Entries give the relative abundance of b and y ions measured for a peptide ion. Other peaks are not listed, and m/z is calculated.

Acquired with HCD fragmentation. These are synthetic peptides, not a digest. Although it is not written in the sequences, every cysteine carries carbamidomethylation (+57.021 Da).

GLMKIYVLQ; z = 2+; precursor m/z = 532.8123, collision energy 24
147.076	100	y1
171.113	8	b2
260.160	44	y2
359.229	3	y3
447.760	4	y7++
522.292	5	y4
543.332	11	b5
635.376	5	y5
706.396	17	b6
763.471	10	y6
805.464	67	b7
894.512	19	y7
918.548	78	b8

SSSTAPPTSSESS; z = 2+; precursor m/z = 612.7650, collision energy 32
106.050	2	y1
175.071	32	b2
193.082	36	y2
262.103	2	b3
322.124	2	y3
409.157	2	y4
434.188	12	b5
531.241	2	b6
694.289	3	y7
791.342	100	y8
862.379	4	y9
1032.448	5	b11

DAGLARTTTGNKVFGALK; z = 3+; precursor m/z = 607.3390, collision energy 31
147.113	49	y1
187.071	43	b2
244.093	40	b3
260.197	19	y2
317.700	1	y6++
331.234	4	y3
357.177	9	b4
381.747	9	y7++
388.255	15	y4
428.214	3	b5
438.769	4	y8++
444.233	1	b9++
467.279	7	y9++
517.803	4	y10++
535.324	51	y5
568.327	1	y11++
584.315	7	b6
593.812	6	b12++
618.851	2	y12++
634.392	46	y6
643.347	19	b13++
685.363	6	b7
696.902	6	y13++
716.881	7	b14++
732.420	42	y14++
745.392	3	b15++
762.487	8	y7
780.910	10	b16++
786.410	12	b8
788.962	15	y15++
817.473	100	y16++
837.452	7	b17++
852.991	3	y17++
876.530	4	y8
887.458	10	b9
933.552	6	y9
944.480	11	b10
1034.599	3	y10
1058.522	19	b11
1186.617	3	b12
1285.686	2	b13